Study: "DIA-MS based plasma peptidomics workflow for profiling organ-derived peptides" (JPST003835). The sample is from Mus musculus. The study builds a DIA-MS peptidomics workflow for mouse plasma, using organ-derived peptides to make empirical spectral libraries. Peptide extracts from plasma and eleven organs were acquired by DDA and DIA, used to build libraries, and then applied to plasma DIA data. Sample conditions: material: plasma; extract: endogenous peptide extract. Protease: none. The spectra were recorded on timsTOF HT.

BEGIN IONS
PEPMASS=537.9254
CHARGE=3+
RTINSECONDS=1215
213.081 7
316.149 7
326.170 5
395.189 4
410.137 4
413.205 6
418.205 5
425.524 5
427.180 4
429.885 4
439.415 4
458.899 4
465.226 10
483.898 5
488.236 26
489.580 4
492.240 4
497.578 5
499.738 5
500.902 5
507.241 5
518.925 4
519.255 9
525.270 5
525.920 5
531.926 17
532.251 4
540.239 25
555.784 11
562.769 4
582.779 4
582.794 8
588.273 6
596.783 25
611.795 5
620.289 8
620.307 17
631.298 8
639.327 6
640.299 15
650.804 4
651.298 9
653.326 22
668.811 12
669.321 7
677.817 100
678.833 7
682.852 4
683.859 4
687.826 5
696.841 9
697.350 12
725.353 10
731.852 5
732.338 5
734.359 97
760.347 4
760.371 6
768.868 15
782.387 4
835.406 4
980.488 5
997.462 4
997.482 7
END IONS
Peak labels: y5 = 488.236, y9 = 997.462, y10++ +L = 555.784, y11++ +E = 620.307, y12++ +D = 677.817, y13++ +L = 734.359, b10++ = 562.769, b12++ +PD = 668.811, b13++ +L = 725.353, b14++ +S = 768.868, y11-NH3++ = 611.795, b14-NH3++ = 760.347, p-H2O+++ = 531.926, p-NH3+++ = 532.251, int(SLD) = 316.149, int(PDL) = 326.170, int(PDLS) = 413.205
Peptide matches: {"GSLDELSERHPDLSG": 0.99}
Mods: none; Formula: C66H106N20O27; Theoretical neutral mass: 1610.7536 Da; Explained intensity: 51%; Backbone bonds with an ion: 9 of 14; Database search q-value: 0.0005; Precursor neutral mass: 1610.754 Da; Order taken from the database: G1-S2, S7-H10, P11-D12